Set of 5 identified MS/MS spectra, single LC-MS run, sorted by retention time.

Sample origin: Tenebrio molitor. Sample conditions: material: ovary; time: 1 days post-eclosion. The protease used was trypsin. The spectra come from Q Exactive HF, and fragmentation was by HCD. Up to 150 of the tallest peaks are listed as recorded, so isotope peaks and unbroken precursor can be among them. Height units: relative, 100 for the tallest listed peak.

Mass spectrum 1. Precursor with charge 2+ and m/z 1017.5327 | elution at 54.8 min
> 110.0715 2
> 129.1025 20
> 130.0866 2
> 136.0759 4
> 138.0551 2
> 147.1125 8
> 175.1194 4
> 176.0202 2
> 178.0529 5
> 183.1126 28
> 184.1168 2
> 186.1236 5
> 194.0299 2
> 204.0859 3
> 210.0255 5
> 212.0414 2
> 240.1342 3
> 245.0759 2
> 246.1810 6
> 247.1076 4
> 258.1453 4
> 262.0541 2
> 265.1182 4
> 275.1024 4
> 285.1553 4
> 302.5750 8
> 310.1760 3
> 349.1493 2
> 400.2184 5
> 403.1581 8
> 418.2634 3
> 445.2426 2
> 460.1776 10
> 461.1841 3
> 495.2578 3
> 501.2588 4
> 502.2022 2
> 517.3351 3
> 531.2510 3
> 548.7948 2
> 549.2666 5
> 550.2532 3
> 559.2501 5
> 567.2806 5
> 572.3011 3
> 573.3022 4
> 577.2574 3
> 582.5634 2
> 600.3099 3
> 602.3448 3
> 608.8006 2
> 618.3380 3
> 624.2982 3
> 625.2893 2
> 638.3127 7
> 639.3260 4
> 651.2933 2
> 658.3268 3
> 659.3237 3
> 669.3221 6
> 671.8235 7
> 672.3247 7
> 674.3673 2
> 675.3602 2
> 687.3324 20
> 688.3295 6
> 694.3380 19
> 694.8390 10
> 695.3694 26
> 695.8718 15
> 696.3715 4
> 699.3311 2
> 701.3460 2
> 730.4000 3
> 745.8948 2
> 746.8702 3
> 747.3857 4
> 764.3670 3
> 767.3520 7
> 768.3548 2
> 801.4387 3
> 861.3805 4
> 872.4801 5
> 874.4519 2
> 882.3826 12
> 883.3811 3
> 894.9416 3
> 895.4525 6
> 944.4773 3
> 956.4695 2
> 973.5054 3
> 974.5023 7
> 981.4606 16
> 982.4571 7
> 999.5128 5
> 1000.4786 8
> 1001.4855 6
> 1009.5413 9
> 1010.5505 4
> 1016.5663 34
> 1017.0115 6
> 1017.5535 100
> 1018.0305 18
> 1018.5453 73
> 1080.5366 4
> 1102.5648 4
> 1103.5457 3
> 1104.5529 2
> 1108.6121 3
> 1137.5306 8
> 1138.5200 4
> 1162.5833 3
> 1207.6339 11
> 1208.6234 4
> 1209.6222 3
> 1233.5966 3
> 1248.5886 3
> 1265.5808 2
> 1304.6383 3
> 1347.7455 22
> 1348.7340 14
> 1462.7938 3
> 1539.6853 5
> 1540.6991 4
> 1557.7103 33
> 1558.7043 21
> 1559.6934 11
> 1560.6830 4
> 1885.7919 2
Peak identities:
147.11	y1
246.18	y2
602.34	y6
730.40	y8
801.44	y9
872.48	y10
1009.54	y11
1108.61	y12
1347.75	y15
674.37	y15++
1462.79	y16
400.22	b4
501.26	b5
572.30	b6
687.33	b7
1162.58	b12
1233.60	b13
1304.64	b14
894.94	b20++
944.48	b21++
130.09	y1-NH3
669.32	b7-H2O
767.35	b8-NH3
608.80	b13-NH3++
672.32	b15-H2O++
129.10	a2
240.13	internal PAA
110.07	imm H
688.33	b7 isotope
768.35	b8-NH3 isotope
1010.55	y11 isotope
Proposed peptides:
#1 VGKDTADPAAVHAAGAGLADVK 99%
Mass error: -1.6 ppm
Backbone bonds with an ion: 12 of 21
Species: Tenebrio molitor

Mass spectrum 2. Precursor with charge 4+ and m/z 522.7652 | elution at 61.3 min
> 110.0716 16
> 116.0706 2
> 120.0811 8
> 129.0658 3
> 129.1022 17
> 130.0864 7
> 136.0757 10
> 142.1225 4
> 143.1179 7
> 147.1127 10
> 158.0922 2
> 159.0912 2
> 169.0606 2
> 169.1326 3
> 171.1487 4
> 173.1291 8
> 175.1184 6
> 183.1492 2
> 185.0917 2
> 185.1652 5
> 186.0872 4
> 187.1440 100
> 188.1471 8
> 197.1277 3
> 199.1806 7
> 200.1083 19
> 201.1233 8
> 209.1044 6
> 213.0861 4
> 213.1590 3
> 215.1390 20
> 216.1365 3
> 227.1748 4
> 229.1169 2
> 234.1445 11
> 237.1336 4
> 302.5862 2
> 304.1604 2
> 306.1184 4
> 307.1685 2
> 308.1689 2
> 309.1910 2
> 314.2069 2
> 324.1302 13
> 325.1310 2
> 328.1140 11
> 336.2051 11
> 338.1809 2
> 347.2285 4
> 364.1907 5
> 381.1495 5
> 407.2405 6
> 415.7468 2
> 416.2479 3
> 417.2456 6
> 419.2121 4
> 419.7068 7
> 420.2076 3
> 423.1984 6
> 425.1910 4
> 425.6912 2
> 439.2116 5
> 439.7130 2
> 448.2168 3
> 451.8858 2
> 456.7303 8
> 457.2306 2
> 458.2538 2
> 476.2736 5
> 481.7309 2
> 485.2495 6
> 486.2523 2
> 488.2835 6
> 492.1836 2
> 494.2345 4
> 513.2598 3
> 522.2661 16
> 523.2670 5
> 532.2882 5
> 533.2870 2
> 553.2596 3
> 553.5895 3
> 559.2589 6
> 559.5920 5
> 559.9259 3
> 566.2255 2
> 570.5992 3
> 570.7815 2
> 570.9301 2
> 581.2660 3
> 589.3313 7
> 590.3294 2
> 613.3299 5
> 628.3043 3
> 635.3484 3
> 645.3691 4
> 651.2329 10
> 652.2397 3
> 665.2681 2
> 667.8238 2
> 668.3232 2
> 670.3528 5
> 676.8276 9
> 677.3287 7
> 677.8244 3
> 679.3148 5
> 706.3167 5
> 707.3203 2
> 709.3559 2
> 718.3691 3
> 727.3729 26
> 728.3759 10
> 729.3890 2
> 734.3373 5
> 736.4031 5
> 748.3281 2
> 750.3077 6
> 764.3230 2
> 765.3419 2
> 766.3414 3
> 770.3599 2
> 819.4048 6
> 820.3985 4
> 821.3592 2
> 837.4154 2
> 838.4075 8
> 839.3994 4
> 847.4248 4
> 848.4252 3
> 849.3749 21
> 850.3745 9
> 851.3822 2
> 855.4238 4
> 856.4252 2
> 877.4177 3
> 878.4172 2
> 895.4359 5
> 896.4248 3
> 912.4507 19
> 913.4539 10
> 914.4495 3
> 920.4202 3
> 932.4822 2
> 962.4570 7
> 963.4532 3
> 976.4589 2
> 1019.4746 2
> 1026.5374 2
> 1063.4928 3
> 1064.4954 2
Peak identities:
147.11	y1
234.14	y2
347.23	y3
476.27	y4
613.33	y5
307.17	y5++
670.35	y6
727.37	y7
364.19	y7++
855.42	y8
912.45	y9
456.73	y9++
570.78	y11++
628.30	y12++
676.83	y13++
734.34	y14++
559.26	y16+++
215.14	b2
314.21	b3
736.40	b7
1063.49	b10
129.10	y1-H2O
130.09	y1-NH3
216.14	y2-H2O
458.25	y4-H2O
709.36	y7-H2O
837.42	y8-H2O
838.41	y8-NH3
419.21	y8-H2O++
419.71	y8-NH3++
895.44	y9-NH3
448.22	y9-NH3++
667.82	y13-H2O++
197.13	b2-H2O
962.46	b19-H2O++
187.14	a2
158.09	internal GQ-CO
173.13	internal LS-CO
185.09	internal DP-CO
185.17	internal LV-CO
186.09	internal GQ
201.12	internal LS
209.10	internal HA
213.09	internal DP
213.16	internal LV
229.12	internal DL
237.13	internal VH
308.17	internal VHA
324.13	internal HAD
328.11	internal DPD
336.21	internal VVH
381.15	internal GGHE
407.24	internal VVHA
423.20	internal VHAD
110.07	imm H
188.15	a2 isotope
325.13	internal HAD isotope
420.21	y8-NH3++ isotope
457.23	y9++ isotope
559.59	y16+++ isotope
559.93	y16+++ 2nd isotope
668.32	y13-H2O++ isotope
677.33	y13++ isotope
677.82	y13++ 2nd isotope
728.38	y7 isotope
856.43	y8 isotope
913.45	y9 isotope
914.45	y9 2nd isotope
1064.50	b10 isotope
Proposed peptides:
#1 TLVVHADPDDLGQGGHELSK 99%
Mass error: +1.6 ppm
Backbone bonds with an ion: 17 of 19
Species: Tenebrio molitor

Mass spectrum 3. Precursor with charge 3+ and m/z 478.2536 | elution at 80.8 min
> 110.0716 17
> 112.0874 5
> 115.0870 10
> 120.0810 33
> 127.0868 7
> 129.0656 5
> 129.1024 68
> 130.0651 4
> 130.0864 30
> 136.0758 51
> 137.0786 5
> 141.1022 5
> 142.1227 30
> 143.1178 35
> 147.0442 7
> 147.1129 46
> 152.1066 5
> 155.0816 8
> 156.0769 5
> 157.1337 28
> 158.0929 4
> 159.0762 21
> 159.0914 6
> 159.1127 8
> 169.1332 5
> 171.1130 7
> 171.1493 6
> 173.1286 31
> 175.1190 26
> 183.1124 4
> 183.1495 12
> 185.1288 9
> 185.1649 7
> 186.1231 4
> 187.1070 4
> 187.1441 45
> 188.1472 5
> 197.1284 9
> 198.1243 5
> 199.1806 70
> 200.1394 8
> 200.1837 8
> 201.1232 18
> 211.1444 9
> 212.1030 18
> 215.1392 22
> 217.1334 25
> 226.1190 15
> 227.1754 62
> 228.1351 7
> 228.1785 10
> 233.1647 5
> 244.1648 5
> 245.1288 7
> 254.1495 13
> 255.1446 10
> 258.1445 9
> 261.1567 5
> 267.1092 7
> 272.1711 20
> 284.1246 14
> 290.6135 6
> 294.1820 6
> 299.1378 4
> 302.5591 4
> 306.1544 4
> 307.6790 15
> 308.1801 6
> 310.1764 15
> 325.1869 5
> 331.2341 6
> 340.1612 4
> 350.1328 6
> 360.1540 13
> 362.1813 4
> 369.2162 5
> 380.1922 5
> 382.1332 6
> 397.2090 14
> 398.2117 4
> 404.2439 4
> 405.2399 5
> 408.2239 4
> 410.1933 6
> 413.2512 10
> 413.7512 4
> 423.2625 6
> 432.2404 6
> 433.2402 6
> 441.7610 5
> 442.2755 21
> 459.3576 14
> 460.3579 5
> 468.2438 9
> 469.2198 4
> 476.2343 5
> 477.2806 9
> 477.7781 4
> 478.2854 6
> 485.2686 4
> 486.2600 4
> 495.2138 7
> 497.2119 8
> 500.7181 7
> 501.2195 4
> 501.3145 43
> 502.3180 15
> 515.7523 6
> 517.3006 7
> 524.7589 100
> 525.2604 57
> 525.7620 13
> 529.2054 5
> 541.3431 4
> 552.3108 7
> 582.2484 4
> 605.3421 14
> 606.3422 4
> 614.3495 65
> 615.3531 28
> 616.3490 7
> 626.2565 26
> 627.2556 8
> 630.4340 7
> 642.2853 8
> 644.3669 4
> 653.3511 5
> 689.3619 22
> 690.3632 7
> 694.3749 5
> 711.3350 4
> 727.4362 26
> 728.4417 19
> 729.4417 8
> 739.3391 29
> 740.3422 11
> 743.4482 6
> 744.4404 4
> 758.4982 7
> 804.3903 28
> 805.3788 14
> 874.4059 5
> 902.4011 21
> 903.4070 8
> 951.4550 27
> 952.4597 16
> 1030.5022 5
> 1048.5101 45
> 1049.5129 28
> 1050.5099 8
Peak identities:
147.11	y1
310.18	y2
423.26	y3
689.36	y5
804.39	y6
951.46	y7
476.23	y7++
1048.51	y8
524.76	y8++
215.14	b2
129.10	y1-H2O
130.09	y1-NH3
1030.50	y8-H2O
515.75	y8-H2O++
197.13	b2-H2O
254.15	b3-H2O
187.14	a2
244.16	a3
360.15	internal PFD
362.18	internal HEL-H2O
369.22	internal TGLP
380.19	internal HEL
382.13	internal DHE
497.21	internal PFDH
529.21	internal FDHE
626.26	internal PFDHE
739.34	internal PFDHEL
110.07	imm H
120.08	imm F
136.08	imm Y
137.08	imm Y isotope
188.15	a2 isotope
525.26	y8++ isotope
525.76	y8++ 2nd isotope
627.26	internal PFDHE isotope
690.36	y5 isotope
740.34	internal PFDHEL isotope
952.46	y7 isotope
1049.51	y8 isotope
1050.51	y8 2nd isotope
Proposed peptides:
#1 ITGLPFDHELYK 99%
Mass error: -0.6 ppm
Backbone bonds with an ion: 8 of 11
Species: Tenebrio molitor

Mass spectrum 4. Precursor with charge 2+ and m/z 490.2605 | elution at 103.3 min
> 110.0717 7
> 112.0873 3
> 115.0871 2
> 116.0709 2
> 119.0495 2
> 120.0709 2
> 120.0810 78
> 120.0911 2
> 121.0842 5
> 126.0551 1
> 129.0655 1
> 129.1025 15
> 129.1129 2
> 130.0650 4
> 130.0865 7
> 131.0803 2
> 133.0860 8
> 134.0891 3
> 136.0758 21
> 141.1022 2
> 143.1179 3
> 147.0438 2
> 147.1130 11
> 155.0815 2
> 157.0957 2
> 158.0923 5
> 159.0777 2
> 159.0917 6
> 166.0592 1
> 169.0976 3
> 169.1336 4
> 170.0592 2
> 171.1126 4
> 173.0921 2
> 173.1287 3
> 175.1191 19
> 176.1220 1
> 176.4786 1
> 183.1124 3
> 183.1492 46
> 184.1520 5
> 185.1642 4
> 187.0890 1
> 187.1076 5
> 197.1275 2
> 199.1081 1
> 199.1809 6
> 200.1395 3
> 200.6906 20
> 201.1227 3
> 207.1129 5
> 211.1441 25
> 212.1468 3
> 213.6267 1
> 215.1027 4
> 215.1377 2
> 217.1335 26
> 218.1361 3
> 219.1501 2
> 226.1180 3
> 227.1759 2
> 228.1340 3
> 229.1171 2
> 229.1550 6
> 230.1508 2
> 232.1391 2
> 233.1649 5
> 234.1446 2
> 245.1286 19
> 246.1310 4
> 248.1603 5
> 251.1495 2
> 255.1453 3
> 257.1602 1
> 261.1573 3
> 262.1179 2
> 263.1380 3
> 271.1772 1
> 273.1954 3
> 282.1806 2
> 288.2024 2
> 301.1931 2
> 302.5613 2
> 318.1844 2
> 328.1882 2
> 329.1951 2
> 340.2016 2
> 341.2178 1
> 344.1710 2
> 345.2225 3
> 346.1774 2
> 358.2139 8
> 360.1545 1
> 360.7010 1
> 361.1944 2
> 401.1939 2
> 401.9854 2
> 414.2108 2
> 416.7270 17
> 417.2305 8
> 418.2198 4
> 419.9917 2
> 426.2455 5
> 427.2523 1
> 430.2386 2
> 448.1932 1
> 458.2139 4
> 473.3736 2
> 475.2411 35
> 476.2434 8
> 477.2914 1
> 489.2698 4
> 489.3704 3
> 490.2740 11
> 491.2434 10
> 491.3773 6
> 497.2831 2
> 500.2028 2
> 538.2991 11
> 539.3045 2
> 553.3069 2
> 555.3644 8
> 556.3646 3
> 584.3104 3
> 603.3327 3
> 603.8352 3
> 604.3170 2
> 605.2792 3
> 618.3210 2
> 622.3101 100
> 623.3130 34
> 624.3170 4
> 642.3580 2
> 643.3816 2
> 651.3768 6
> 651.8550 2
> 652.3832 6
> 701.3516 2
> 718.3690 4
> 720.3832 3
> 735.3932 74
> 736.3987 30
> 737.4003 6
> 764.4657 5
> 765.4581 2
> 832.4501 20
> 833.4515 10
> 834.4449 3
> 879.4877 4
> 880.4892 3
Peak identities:
175.12	y1
361.19	y2
418.22	y3
475.24	y4
622.31	y5
735.39	y6
832.45	y7
416.73	y7++
245.13	b2
358.21	b3
158.09	y1-NH3
344.17	y2-NH3
401.19	y3-NH3
458.21	y4-NH3
605.28	y5-NH3
718.37	y6-NH3
340.20	b3-H2O
217.13	a2
183.15	internal PL-CO
211.14	internal PL
262.12	internal FGG
112.09	imm R-NH3
120.08	imm F
129.11	imm R
159.09	imm W
121.08	imm F isotope
176.12	y1 isotope
184.15	internal PL-CO isotope
212.15	internal PL isotope
218.14	a2 isotope
246.13	b2 isotope
417.23	y7++ isotope
476.24	y4 isotope
623.31	y5 isotope
624.32	y5 2nd isotope
736.40	y6 isotope
737.40	y6 2nd isotope
833.45	y7 isotope
Proposed peptides:
#1 FPLFGGWR 99%
Mass error: -1.1 ppm
Backbone bonds with an ion: 7 of 7
Species: Tenebrio molitor

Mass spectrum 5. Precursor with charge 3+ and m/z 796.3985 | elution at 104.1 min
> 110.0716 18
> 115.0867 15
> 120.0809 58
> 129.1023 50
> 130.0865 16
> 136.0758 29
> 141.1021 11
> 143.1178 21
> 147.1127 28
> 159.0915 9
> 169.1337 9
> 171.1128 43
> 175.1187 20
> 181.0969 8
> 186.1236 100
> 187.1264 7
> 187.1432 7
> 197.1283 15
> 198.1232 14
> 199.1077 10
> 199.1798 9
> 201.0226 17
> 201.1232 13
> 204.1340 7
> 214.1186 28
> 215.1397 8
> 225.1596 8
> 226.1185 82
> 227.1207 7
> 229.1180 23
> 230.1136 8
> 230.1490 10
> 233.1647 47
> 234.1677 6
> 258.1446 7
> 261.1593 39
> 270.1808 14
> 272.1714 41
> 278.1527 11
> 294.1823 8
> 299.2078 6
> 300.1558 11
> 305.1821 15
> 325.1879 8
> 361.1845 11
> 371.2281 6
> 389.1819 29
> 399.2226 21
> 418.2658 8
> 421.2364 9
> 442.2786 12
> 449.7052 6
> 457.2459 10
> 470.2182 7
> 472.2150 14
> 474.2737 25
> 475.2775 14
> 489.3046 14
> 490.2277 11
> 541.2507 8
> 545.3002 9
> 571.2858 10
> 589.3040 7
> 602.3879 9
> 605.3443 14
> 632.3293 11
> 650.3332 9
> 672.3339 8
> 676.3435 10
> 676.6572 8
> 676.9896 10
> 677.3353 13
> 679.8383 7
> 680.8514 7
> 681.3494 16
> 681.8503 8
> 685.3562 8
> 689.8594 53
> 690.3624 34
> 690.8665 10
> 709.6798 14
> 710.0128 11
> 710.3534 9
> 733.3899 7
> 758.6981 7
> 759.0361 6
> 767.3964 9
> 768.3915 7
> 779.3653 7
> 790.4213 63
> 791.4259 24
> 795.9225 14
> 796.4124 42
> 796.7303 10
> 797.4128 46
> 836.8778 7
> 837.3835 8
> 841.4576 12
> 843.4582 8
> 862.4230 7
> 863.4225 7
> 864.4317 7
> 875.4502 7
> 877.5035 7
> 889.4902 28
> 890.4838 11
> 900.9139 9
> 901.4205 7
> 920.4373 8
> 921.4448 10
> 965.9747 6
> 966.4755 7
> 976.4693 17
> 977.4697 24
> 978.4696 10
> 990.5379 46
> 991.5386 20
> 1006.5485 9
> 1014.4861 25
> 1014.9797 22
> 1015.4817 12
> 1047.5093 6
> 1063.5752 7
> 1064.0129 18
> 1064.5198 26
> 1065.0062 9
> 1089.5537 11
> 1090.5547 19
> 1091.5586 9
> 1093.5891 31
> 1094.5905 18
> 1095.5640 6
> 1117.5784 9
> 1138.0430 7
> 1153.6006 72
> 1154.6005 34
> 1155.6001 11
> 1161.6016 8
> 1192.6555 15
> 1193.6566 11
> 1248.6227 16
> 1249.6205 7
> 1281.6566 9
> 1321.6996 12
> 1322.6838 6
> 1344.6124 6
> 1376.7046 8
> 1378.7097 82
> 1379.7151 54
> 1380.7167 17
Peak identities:
147.11	y1
294.18	y2
457.25	y3
841.46	y6
421.24	y6++
779.37	y12++
836.88	y13++
900.91	y14++
1014.49	y17++
676.66	y17+++
1064.01	y18++
709.68	y18+++
261.16	b2
474.27	b5
965.97	b17++
1047.51	b18++
129.10	y1-H2O
130.09	y1-NH3
977.47	y16-NH3++
233.16	a2
120.08	imm F
136.08	imm Y
234.17	a2 isotope
475.28	b5 isotope
676.99	y17+++ isotope
710.01	y18+++ isotope
710.35	y18+++ 2nd isotope
837.38	y13++ isotope
901.42	y14++ isotope
966.48	b17++ isotope
1014.98	y17++ isotope
1015.48	y17++ 2nd isotope
1064.52	y18++ isotope
Proposed peptides:
#1 LFVGGLKDDVEEEDLRDYFK 90%
Mass error: +1.8 ppm
Backbone bonds with an ion: 10 of 19
Species: Tenebrio molitor
Another precursor seems to contribute: ITQSAINWMALADR (2+), giving y1 175.12, b2 215.14, y3 361.18, y6 676.34, y7 862.42, y8 976.47, y9 1089.55